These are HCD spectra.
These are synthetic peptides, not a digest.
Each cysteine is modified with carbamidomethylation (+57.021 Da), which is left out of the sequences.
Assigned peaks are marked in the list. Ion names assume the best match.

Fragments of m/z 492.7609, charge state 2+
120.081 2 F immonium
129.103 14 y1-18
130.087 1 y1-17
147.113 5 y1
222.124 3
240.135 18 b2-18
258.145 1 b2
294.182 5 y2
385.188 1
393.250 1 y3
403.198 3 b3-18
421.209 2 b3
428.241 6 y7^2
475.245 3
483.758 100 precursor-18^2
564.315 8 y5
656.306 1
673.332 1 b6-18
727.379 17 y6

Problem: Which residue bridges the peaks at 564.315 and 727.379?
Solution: The peaks are 163.064 apart, matching tyrosine (Y) with residue mass 163.063.

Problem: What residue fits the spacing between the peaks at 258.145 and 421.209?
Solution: With a residue mass of 163.063, tyrosine (Y) matches the gap of 163.064.

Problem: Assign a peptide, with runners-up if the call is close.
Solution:
1) EKYGNVFK (near certain)